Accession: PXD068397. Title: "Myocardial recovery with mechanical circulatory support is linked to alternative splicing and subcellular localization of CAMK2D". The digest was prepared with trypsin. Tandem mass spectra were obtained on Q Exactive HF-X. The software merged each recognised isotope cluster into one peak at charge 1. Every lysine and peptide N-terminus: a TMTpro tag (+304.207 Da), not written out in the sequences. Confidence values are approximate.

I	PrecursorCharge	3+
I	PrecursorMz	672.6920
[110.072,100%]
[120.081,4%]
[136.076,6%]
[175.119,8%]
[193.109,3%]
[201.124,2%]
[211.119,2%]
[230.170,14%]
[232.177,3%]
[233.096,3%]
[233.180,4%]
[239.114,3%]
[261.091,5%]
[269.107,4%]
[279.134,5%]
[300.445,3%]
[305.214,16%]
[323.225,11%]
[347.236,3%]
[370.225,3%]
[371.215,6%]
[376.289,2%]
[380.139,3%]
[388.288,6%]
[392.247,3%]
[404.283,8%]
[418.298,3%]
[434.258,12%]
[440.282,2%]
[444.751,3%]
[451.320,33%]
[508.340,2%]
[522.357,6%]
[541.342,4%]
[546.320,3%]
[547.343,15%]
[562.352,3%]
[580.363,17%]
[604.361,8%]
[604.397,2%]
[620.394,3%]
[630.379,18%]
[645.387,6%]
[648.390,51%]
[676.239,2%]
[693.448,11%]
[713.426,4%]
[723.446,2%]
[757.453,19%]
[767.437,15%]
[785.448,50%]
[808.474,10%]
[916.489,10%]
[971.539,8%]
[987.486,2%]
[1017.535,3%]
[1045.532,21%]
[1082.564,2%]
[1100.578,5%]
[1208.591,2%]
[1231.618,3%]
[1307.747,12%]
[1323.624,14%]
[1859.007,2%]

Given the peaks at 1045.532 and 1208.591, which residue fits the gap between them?
Difference 163.059, in line with tyrosine (Y) (residue mass 163.063).

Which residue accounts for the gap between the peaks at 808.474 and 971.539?
The gap equals 163.065 and corresponds to tyrosine (Y), which has a residue mass of 163.063.

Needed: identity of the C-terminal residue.
K (lysine).

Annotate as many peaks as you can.
imm(H) at 110.072; imm(Y) at 136.076; TH-CO internal at 211.119; ME-CO internal at 233.096; TH internal at 239.114; ME internal at 261.091; HM internal at 269.107; whole tag at 305.214; b(1) at 434.258; y(1) at 451.320; b(2) at 547.343; y(2)-H2O at 562.352; y(2) at 580.363; a(3) at 620.394; b(3)-H2O at 630.379; b(3) at 648.390; y(3) at 693.448; a(4) at 757.453; b(4)-H2O at 767.437; b(4) at 785.448; y(4) at 808.474; b(5) at 916.489; y(5) at 971.539; a(6) at 1017.535; b(6) at 1045.532; y(6)-H2O at 1082.564; y(6) at 1100.578; b(7) at 1208.591; y(7) at 1231.618; b(8) at 1323.624

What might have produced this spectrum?
1. ELTHMEYDLEK | very high, 99%

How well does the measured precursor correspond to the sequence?
The theoretical m/z is 672.6916, which gives an error of +0.5 ppm.